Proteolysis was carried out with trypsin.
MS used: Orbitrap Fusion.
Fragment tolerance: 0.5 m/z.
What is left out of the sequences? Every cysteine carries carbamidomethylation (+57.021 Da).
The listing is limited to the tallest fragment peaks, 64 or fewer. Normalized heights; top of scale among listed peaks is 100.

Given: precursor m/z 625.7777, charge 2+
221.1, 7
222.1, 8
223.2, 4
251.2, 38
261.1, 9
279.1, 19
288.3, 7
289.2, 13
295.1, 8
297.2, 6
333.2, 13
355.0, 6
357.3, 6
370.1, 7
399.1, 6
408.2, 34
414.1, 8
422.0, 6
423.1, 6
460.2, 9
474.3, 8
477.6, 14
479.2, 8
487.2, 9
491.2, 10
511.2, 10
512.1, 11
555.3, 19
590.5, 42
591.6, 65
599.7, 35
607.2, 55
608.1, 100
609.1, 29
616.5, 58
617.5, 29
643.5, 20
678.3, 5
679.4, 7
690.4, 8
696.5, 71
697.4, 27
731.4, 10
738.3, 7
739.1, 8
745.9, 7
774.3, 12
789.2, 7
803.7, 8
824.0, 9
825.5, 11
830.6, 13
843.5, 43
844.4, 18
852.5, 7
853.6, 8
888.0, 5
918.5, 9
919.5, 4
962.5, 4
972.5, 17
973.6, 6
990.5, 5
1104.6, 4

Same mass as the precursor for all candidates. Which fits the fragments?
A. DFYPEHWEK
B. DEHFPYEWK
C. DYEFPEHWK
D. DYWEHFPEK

Which one? C, DYEFPEHWK.

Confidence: almost certain, 99%
Peak labels: {"696.5": "y5", "616.5": "parent-H2O 2+", "843.5": "y6", "251.2": "a2", "408.2": "b3", "697.4": "y5 13C", "279.1": "b2", "555.3": "b4", "844.4": "y6 13C", "972.5": "y7", "333.2": "y2", "825.5": "y6-H2O", "918.5": "b7", "261.1": "b2-H2O", "679.4": "y5-NH3", "973.6": "y7 13C", "1104.6": "b8", "919.5": "b7 13C"}